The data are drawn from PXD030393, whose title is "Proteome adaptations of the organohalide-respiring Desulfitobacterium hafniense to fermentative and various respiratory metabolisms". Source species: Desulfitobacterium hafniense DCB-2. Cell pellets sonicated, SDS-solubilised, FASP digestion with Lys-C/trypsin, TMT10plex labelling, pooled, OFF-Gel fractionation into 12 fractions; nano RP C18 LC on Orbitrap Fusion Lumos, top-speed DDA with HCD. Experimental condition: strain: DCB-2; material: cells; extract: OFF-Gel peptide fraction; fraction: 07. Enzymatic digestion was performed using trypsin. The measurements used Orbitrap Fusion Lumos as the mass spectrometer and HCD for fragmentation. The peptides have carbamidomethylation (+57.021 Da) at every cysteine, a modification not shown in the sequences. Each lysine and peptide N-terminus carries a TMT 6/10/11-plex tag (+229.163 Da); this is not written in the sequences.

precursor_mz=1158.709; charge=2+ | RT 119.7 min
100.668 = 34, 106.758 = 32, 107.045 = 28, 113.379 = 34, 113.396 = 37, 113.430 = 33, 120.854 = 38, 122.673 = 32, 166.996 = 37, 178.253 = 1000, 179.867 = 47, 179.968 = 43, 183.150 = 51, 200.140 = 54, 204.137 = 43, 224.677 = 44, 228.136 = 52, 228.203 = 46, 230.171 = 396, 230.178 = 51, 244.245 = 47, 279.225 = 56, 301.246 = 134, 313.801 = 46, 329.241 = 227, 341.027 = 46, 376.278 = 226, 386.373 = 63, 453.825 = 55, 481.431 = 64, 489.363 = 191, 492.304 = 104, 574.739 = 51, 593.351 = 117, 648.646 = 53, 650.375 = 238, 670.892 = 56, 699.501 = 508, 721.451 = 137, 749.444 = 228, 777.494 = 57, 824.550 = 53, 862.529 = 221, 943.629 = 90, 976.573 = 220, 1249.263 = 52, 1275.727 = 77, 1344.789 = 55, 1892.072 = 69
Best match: VYTGVLNIGEVSGVPIIK, 99%
PTMs: only the fixed ones | Molecular formula: C102[13C]8H184N22[15N]2O29 | Calculated mass: 2315.3870 Da | Matched intensity: 55% | Organism: Desulfitobacterium hafniense
Matched peaks:
- 699.501: y4
- 230.171: tag ion
- 650.375: b4
- 749.444: b5
- 329.241: b1
- 376.278: y1
- 862.529: b6
- 976.573: b7
- 489.363: y2
- 721.451: a5
- 301.246: a1
- 593.351: b3
- 492.304: b2
- 1275.727: b10
- 200.140: int LN-CO
- 228.136: int LN